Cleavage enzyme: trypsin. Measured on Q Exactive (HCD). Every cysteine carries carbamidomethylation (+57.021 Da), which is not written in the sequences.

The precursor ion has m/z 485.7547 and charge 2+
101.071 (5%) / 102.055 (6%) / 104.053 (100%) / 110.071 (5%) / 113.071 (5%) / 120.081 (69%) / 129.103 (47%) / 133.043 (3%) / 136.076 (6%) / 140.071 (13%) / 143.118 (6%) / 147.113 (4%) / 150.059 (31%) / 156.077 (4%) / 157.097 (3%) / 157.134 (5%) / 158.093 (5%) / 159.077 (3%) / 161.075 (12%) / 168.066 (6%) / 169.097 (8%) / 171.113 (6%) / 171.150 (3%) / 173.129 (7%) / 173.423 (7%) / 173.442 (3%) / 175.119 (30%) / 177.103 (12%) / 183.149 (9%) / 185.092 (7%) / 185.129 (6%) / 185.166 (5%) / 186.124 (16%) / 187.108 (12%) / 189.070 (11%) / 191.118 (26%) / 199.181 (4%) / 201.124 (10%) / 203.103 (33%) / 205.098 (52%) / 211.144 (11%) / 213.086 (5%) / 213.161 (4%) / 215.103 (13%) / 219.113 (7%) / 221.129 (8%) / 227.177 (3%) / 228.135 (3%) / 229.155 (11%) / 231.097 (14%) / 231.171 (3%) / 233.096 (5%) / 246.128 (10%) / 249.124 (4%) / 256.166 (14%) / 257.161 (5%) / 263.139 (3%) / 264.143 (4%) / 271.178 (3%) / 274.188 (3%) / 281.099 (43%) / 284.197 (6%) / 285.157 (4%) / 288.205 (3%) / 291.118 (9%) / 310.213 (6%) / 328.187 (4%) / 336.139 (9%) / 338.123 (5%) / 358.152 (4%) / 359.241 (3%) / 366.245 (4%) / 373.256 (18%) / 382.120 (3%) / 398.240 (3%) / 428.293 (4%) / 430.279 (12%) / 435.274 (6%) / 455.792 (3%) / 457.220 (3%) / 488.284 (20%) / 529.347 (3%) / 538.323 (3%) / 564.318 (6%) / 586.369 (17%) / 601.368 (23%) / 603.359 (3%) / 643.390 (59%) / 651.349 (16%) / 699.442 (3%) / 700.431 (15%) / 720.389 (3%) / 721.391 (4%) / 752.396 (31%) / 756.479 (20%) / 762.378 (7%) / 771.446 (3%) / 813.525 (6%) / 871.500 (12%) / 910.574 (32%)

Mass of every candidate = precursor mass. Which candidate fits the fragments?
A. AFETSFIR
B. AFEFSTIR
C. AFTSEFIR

AFTSEFIR, listed as C. Series b and y, matched ions: 5 for A, 4 for B and 7 for C.

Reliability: almost certain
Peak labels:
* 102.06 = immonium E
* 120.08 = immonium F
* 158.09 = y(1)-NH3
* 175.12 = y(1)
* 191.12 = a(2)
* 219.11 = b(2)
* 271.18 = y(2)-NH3
* 288.21 = y(2)
* 435.27 = y(3)
* 564.32 = y(4)
* 651.35 = y(5)
* 752.40 = y(6)
Looks chimeric with: TEEGKPLVLDVVR (3+), giving b(2) 231.10, y(2) 274.19, y(3) 373.26, y(4) 488.28, y(5) 601.37, y(7) 813.53, y(8) 910.57